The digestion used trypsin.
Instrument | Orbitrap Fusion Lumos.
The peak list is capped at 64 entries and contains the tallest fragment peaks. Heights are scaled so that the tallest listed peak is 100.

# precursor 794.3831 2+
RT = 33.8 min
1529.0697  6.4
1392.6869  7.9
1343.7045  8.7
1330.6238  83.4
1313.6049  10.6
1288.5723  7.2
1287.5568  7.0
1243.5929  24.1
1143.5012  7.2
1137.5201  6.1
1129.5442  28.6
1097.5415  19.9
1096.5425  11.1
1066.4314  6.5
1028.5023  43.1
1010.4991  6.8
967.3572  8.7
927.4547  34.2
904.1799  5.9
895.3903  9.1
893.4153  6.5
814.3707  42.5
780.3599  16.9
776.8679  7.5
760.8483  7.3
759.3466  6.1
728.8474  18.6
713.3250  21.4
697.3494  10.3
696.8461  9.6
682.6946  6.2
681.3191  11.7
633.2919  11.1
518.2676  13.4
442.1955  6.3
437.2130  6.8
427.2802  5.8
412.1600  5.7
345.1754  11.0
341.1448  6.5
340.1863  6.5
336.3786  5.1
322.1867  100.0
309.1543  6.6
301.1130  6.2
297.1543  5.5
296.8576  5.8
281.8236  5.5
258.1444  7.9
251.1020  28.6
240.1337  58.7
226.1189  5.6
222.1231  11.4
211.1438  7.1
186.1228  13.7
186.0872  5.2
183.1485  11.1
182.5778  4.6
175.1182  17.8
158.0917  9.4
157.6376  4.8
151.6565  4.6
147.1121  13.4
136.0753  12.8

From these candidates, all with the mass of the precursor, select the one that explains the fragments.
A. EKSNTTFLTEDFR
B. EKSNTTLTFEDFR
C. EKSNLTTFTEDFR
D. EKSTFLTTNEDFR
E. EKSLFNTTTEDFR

Final answer: B, EKSNTTLTFEDFR. In terms of matched b and y ions, the counts are 10 for A, 12 for B, 9 for C, 7 for D and 7 for E.

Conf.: almost certain
Fragment assignments: y1 = 175.1182 | y2 = 322.1867 | y3 = 437.2130 | y5 = 713.3250 | y6 = 814.3707 | y7 = 927.4547 | y8 = 1028.5023 | y9 = 1129.5442 | y10 = 1243.5929 | y11 = 1330.6238 | b2 = 258.1444 | b3 = 345.1754 | y1-NH3 = 158.0917 | y8-H2O = 1010.4991 | y11-NH3 = 1313.6049 | b2-H2O = 240.1337 | b4-NH3 = 442.1955